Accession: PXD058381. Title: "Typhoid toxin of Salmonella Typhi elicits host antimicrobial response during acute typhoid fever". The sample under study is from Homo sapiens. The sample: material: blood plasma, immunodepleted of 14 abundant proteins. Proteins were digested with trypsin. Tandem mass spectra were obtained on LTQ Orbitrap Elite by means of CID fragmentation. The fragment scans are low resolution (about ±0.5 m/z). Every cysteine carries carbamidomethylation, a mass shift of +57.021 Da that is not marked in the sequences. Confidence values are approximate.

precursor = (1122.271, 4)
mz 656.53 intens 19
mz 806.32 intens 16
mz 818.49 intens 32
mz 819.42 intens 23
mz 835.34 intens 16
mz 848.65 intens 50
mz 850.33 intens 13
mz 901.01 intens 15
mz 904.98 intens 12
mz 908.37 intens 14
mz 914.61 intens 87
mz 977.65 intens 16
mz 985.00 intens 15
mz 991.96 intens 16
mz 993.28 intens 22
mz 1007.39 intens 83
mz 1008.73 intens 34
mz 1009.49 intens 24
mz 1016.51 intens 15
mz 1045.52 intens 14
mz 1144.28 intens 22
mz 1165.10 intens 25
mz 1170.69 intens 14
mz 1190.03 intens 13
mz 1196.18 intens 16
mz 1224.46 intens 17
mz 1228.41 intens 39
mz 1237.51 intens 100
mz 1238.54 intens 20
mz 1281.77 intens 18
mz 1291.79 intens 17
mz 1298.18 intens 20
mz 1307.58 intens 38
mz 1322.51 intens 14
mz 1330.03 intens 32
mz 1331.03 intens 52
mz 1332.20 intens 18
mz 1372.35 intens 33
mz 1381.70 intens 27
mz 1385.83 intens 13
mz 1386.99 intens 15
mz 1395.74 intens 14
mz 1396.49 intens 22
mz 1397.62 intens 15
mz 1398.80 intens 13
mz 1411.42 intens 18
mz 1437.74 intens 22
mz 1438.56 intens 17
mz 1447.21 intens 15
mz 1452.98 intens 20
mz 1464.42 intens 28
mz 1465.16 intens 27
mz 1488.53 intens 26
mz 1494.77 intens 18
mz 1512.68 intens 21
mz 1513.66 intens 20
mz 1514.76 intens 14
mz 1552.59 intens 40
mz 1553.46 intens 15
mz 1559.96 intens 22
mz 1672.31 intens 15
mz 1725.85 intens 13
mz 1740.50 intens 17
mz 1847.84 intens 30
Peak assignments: y6 (656.53); y8 +DH (908.37); y13 (1512.68); y15 +NV (1725.85); y22²⁺ (1237.51); y23²⁺ +W (1330.03); y24²⁺ +M (1395.74); y25²⁺ +H (1464.42); b14 (1559.96); b16²⁺ +HM (914.61); b17²⁺ +W (1007.39); b23²⁺ (1307.58); b27²⁺ (1552.59); b32²⁺ (1847.84); y13-H2O (1494.77); b21²⁺ or y22-H2O²⁺ (1228.41); y36³⁺ or b24-H2O²⁺ (1372.35); y13 isotope (1513.66)
Peptide: RDTAN(+0.98)LFPQTSLTLHMWPDTEGTFNVECLTTDHYTGGMK (confidence 45%); or RDTANLFPQ(+0.98)TSLTLHMWPDTEGTFNVECLTTDHYTGGMK (confidence 15%); or RDTANLFPQTSLTLHMWPDTEGTFNVECLTTDHYTGGMK as its M+1 isotope (confidence 10%)